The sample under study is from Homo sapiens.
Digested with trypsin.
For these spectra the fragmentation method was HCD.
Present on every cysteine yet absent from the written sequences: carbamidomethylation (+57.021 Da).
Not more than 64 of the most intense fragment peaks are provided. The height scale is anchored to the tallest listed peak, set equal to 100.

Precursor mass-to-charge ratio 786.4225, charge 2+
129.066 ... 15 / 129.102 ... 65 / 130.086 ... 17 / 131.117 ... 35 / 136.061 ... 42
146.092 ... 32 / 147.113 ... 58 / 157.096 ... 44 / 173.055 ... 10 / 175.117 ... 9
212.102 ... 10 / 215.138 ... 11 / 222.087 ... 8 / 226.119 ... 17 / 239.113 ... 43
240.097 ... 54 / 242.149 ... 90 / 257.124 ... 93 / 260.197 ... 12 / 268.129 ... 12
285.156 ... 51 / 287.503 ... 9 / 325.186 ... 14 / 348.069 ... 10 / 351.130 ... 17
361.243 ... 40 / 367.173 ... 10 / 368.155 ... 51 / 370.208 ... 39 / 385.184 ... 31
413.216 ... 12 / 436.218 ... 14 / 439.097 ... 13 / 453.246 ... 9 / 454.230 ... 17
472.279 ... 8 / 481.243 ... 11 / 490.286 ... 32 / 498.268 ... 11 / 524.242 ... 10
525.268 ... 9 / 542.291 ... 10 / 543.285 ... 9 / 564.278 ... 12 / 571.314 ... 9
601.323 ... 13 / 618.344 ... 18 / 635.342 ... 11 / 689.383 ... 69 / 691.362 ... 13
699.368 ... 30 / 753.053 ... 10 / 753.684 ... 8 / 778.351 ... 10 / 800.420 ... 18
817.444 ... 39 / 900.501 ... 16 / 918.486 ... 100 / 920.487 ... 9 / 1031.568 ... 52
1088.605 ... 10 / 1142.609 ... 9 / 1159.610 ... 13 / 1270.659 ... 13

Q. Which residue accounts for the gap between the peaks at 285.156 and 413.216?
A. Gap 128.060: glutamine (Q), residue mass 128.059.

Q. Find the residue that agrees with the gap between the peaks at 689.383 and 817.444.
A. It works out to 128.061, which fits glutamine (Q) (residue mass 128.059).

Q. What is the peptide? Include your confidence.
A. (+43.01)-LQQQLTQAQETLK, 99%

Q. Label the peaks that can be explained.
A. y1 = 147.113 | y2 = 260.197 | y3 = 361.243 | y4 = 490.286 | y5 = 618.344 | y6 = 689.383 | y7 = 817.444 | y8 = 918.486 | y9 = 1031.568 | b1 = 157.096 | b2 = 285.156 | b3 = 413.216 | y1-NH3 = 130.086 | y4-H2O = 472.279 | y5-NH3 = 601.323 | y7-NH3 = 800.420 | y10-NH3 = 1142.609 | y10-H2O^2+ = 571.314 | y11-NH3 = 1270.659 | y11-H2O^2+ = 635.342 | y12-H2O^2+ = 699.368 | b2-NH3 = 268.129 | b4-NH3 = 524.242 | a1 = 129.102 | int LT = 215.138 | int QL = 242.149 | int QQ = 257.124 | int QQL = 370.208 | int QQQ = 385.184 | int QQQL = 498.268